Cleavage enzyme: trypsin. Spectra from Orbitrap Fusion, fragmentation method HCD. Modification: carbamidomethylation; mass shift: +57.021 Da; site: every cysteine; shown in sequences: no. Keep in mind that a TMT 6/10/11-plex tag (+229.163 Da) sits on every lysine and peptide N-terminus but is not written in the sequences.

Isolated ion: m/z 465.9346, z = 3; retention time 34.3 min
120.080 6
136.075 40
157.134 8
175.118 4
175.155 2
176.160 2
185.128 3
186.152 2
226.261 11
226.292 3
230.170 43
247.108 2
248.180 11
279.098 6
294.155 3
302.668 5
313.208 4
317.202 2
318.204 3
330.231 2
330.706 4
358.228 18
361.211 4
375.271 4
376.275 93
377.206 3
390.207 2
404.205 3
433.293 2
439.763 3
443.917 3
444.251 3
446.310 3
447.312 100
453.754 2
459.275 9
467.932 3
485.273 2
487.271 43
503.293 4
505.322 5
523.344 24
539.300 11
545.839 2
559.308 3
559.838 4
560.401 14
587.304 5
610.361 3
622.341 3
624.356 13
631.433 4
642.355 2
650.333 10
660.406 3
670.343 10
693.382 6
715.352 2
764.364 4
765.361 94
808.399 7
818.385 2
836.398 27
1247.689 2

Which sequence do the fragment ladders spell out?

The neutral mass calculated from the precursor m/z 465.9346 and charge 3+ is 1394.782 Da.

The y-ion series, read from the C-terminus, with a start of 19.018 (water plus a proton):
y1 376.275: +357.257 = K(+229.16)
y2 447.312: +71.037 = A
y3 560.401: +113.089 = L/I
y4 631.433: +71.032 = A
Final y -> MH+: 764.36 = residues left unassigned

Stepping through the b ions from the N-terminus, beginning from a proton (1.007):
b1 358.228: +357.221 = Q with the terminal +229.16
b2 487.271: +129.043 = E
b3 650.333: +163.062 = Y
b4 765.361: +115.028 = D
b5 836.398: +71.037 = A
MH+ minus water minus the last b ion: 541.38 = residues left unassigned

For the matched peptide, QEYDALAK, the calculated mass is 1394.781 Da. The steps do not tell L from I, so the letters chosen there are not shown by the ladders.

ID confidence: high, 99%
Fragment annotation: 136.075 [immonium Y], 157.134 [internal AL-CO], 185.128 [internal AL], 230.170 [cleaved tag], 279.098 [internal YD], 330.231 [a1], 358.228 [b1], 376.275 [y1], 447.312 [y2], 459.275 [a2], 487.271 [b2], 560.401 [y3], 622.341 [a3], 631.433 [y4], 650.333 [b3], 765.361 [b4], 808.399 [a5], 818.385 [b5-H2O], 836.398 [b5]